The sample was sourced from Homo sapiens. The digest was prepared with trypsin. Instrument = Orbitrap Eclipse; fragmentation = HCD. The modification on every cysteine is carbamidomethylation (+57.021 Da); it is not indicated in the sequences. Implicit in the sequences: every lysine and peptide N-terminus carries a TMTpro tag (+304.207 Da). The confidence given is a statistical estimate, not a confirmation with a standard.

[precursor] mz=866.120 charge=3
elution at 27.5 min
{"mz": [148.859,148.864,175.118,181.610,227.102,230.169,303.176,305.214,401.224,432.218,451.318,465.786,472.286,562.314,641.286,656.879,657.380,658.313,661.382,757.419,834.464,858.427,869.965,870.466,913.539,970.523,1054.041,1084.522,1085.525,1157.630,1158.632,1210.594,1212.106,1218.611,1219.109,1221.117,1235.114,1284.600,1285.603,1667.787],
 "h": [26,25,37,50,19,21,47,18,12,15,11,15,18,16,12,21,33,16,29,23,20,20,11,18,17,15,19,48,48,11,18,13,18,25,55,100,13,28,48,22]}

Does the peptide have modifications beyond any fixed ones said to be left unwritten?
No, nothing to report.

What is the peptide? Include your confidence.
GEAVLRPGLDAEPELSPEEQR - 0.99

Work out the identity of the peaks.
| m/z | ion |
|---|---|
| 1085.53 | y(9)+ isotope |
| 1084.52 | y(9)+ |
| 303.18 | y(2)+ |
| 175.12 | y(1)+ |
| 657.38 | b(10)++ isotope |
| 661.38 | b(4)+ |
| 1284.60 | y(11)+ |
| 656.88 | b(10)++ |
| 858.43 | y(7)+ |
| 305.21 | tag ion |
| 870.47 | b(14)++ isotope |
| 913.54 | b(6)-NH3+ |
| 562.31 | b(3)+ |
| 658.31 | y(5)+ |
| 432.22 | y(3)+ |
| 465.79 | b(6)++ |
| 641.29 | y(5)-NH3+ |
| 869.97 | b(14)++ |

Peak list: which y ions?
y1, y2, y3, y5, y7, y9 and y11.

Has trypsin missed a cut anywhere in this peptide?
No missed sites.

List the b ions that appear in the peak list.
b3, b4, b6, b10 and b14.

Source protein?
Protein cholesin (CHLSN, Q9BRJ6), residues 44 to 64.